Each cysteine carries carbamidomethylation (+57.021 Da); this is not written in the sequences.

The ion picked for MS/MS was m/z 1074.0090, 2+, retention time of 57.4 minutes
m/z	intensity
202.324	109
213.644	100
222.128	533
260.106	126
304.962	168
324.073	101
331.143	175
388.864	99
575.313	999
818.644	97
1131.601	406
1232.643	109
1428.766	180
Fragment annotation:
m/z 575.313: y5
m/z 1131.601: y11
m/z 1232.643: y12 +T
m/z 1428.766: y14 +PV
m/z 260.106: b2 +CV
m/z 331.143: b3 +A
First choice: CVACNNPVTPSLSTAPPSFK (0.90)
Formula: C92H147N25O30S2
Error: -7.1 ppm
Bond coverage: 6 of 19
Species: Mus musculus
Measured neutral mass: 2146.003 Da

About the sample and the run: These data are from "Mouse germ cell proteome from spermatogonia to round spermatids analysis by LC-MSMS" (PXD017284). The sample material stems from Mus musculus. Sample conditions: material: male germ cells; fraction: fraction 5. Proteolysis: trypsin. For these measurements the instrument was Q Exactive HF and fragmentation was done by HCD.